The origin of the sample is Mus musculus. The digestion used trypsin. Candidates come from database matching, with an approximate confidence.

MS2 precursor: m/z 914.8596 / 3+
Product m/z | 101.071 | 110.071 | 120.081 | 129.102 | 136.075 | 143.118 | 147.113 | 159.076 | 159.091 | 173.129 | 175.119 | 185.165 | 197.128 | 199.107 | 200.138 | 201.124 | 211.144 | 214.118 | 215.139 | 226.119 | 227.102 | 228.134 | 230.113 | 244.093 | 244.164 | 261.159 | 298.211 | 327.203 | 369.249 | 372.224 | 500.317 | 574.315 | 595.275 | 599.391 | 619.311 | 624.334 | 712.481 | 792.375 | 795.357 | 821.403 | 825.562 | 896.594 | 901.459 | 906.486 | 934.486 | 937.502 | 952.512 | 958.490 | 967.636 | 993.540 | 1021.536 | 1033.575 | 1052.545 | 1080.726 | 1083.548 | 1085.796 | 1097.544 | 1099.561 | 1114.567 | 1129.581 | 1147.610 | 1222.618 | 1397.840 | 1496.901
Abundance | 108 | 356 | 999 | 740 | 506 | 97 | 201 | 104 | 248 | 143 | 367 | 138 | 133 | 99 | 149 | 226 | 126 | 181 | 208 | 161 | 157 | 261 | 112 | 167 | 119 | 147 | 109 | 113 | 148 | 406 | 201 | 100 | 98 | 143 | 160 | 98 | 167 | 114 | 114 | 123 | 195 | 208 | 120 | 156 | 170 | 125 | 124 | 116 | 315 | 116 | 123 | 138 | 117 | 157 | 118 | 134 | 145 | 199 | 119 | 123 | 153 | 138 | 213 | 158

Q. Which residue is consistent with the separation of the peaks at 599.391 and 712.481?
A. The spacing comes out at 113.090. That corresponds to leucine or isoleucine (L/I), residue mass 113.084.

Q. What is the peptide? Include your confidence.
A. FKDDITTIVNVVTSEIAALLVKPQK
Assignment confidence: 99%

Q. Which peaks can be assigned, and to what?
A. y1 = 147.113 | y3 = 372.224 | y4 = 500.317 | y5 = 599.391 | y6 = 712.481 | y7 = 825.562 | y8 = 896.594 | y9 = 967.636 | y10 = 1080.726 | y13 = 1397.840 | y14 = 1496.901 | b5 = 619.311 | b7 = 821.403 | b8 = 934.486 | b9 = 1033.575 | b10 = 1147.610 | y1-H2O = 129.102 | b10-H2O = 1129.581 | internal ALL = 298.211 | internal IVN = 327.203 | internal IAAL = 369.249 | imm. Q = 101.071 | imm. F = 120.081

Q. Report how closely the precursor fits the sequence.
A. Expected m/z 914.8599; deviation -0.3 ppm.

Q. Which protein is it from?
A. Dedicator of cytokinesis protein 8 (Dock8, Q8C147), residues 1017 to 1041.

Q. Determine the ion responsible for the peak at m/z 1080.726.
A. The annotation at m/z 1080.726 is y10, which stands for the last 10 residues (IAALLVKPQK), charge 1+.